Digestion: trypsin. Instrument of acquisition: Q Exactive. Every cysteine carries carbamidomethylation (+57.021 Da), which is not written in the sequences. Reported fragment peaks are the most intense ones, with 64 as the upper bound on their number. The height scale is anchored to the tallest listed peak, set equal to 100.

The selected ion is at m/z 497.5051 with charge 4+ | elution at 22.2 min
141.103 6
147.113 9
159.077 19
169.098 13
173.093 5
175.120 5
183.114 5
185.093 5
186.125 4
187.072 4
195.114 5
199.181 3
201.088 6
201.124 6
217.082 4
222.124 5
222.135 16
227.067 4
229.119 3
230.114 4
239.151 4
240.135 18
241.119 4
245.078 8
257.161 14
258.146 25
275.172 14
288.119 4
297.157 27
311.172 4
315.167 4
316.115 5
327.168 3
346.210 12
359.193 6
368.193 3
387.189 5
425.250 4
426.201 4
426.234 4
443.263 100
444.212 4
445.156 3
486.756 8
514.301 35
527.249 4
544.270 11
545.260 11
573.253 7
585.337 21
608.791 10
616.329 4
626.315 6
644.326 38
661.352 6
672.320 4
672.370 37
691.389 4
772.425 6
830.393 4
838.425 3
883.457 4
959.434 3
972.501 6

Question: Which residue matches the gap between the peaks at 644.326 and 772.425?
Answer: The residue matching the gap of 128.099 is lysine (K), residue mass 128.095.

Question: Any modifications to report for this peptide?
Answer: The answer is no.

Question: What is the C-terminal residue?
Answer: K, that is, lysine.

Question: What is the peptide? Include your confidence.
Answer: KETGEVKAEDEVSAAPAQK
Posterior probability: 99%
Next best: none

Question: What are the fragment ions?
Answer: 141.103 = int AP-CO | 147.113 = y(1) | 159.077 = int TG | 169.098 = int AP | 173.093 = int AE-CO | 187.072 = int GE | 201.088 = int AE | 201.124 = int EV-CO | 217.082 = int ED-CO | 222.135 = y(4)²⁺ | 227.067 = int ED-H2O | 229.119 = int EV | 230.114 = int SAA | 240.135 = b(2)-H2O | 241.119 = b(2)-NH3 | 245.078 = int ED | 257.161 = y(2)-H2O | 258.146 = b(2) | 275.172 = y(2) | 288.119 = int ETG | 297.157 = int PAQ | 311.172 = int AAPA | 316.115 = int AED | 327.168 = int SAAP | 346.210 = y(3) | 359.193 = b(3) | 368.193 = int APAQ | 387.189 = int TGEV | 425.250 = y(4)-H2O | 426.234 = y(4)-NH3 | 443.263 = y(4) | 444.212 = int KAED | 445.156 = int AEDE | 486.756 = b(9)²⁺ | 514.301 = y(5) | 527.249 = b(5)-H2O | 544.270 = b(10)²⁺ | 545.260 = b(5) | 585.337 = y(6) | 608.791 = b(11)²⁺ | 616.329 = a(6) | 626.315 = b(6)-H2O | 644.326 = b(6) | 672.370 = y(7) | 772.425 = b(7) | 883.457 = y(9)-NH3 | 972.501 = b(9)

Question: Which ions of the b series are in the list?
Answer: b2, b3, b5, b6, b7, b9, b10 and b11.

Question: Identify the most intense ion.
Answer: That's y(4) at m/z 443.263, in other words the last 4 residues (PAQK), charge 1+.

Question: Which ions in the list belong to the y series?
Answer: y1, y2, y3, y4, y5, y6 and y7.

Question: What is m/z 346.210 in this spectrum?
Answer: Ion y(3) is the peak at m/z 346.210: the last 3 residues (AQK), charge 1+.